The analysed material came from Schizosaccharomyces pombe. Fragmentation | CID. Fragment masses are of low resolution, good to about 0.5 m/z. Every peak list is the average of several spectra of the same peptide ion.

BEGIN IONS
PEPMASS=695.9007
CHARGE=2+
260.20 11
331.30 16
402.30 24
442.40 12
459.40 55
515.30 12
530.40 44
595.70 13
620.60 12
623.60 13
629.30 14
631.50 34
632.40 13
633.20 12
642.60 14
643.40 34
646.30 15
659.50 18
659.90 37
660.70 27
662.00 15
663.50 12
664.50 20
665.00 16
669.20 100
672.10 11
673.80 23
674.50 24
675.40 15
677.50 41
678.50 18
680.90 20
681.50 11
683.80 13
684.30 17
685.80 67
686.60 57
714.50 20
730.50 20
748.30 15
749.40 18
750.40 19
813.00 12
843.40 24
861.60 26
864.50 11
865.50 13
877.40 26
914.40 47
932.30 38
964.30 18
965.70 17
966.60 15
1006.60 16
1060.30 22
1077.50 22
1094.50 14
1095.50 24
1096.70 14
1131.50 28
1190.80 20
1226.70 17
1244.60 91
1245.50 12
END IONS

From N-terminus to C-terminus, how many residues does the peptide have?
Number of residues: 13.

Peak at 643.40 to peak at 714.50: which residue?
Gap 71.10: alanine (A), residue mass 71.04.

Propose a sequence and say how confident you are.
TVIAEYAIAQALK (99%)

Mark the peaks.
y2 (260.20), y3 (331.30), y4 (459.40), y5 (530.40), y6 (643.40), b6 (677.50), b6 13C (678.50), y7 (714.50), b7 (748.30), b8-H2O (843.40), b8 (861.60), y8 (877.40), b9-H2O (914.40), b9 (932.30), y9 (1006.60), y10 (1077.50), b11 (1131.50), y11 (1190.80), b12-H2O (1226.70), b12 (1244.60), b12 13C (1245.50)

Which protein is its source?
Uncharacterized helicase C17H9.02 (SPAC17H9.02, O13799), residues 154 to 166.

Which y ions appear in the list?
y2, y3, y4, y5, y6, y7, y8, y9, y10 and y11.

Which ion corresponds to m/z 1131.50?
m/z 1131.50 is b11: the first 11 residues (TVIAEYAIAQA), charge 1+.